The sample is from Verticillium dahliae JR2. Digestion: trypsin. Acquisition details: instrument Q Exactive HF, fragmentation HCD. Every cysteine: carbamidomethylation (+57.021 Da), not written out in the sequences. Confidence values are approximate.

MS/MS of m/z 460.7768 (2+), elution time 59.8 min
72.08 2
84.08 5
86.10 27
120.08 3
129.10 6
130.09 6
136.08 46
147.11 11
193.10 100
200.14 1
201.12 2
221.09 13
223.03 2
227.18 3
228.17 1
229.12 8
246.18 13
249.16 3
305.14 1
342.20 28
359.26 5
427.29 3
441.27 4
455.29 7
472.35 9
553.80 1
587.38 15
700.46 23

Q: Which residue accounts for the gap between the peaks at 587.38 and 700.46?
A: Delta = 113.08; match: leucine or isoleucine (L/I) (residue mass 113.08).

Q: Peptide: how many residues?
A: A total of 8 residues.

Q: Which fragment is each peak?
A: 147.11 y(1), 246.18 y(2), 359.26 y(3), 472.35 y(4), 587.38 y(5), 700.46 y(6), 221.09 b(2), 129.10 y(1)-H2O, 130.09 y(1)-NH3, 228.17 y(2)-H2O, 193.10 a(2), 201.12 internal LD-CO, 227.18 internal LL, 229.12 internal LD, 342.20 internal LDL, 441.27 internal DLLV, 455.29 internal LDLL, 72.08 imm(V), 84.08 imm(K-NH3), 86.10 imm(L/I), 136.08 imm(Y)

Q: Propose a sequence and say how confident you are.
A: GYLDLLVK (confidence 99%)

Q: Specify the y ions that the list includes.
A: y1, y2, y3, y4, y5 and y6.